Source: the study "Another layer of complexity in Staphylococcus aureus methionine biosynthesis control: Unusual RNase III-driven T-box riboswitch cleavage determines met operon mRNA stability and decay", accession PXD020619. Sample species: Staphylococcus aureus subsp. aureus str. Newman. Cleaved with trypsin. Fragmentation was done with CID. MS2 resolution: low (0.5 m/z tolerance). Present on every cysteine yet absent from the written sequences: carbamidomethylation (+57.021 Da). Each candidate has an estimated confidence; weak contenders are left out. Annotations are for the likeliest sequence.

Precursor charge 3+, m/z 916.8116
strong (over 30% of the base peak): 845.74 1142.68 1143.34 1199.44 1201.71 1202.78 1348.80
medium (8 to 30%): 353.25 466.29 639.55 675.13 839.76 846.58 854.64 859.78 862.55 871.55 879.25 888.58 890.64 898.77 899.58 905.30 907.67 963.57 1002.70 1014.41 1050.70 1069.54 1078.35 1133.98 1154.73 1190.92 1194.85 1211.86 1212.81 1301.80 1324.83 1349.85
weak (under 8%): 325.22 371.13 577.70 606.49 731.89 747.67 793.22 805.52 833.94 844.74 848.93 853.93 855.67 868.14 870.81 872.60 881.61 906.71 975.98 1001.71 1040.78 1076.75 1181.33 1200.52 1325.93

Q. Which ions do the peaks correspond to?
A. 854.64 = y7; 1040.78 = y8; 1154.73 = y9; 1211.86 = y10; 606.49 = y10(2+); 1324.83 = y11; 793.22 = y13(2+); 906.71 = y15(2+); 963.57 = y16(2+); 1014.41 = y17(2+); 1078.35 = y18(2+); 1142.68 = y19(2+); 1199.44 = y20(2+); 845.74 = y21(3+); 1050.70 = b9; 639.55 = b11(2+); 1181.33 = b20(2+); 1301.80 = b22(2+); 805.52 = b7-H2O; 855.67 = y7 isotope; 1212.81 = y10 isotope; 1325.93 = y11 isotope

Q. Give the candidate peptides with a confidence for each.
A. LTHLEQTNINLFIGNWSNHQLQK
Confidence: 0.99
Also possible: -

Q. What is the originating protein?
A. Staphostatin B (sspC, Q99V47), residues 16 to 38.

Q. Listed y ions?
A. y7, y8, y9, y10, y11, y13, y15, y16, y17, y18, y19, y20 and y21.

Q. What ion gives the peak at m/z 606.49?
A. m/z: 606.49 | Ion: y10(2+) | Description: the last 10 residues (GNWSNHQLQK), charge 2+

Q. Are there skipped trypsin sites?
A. There are none.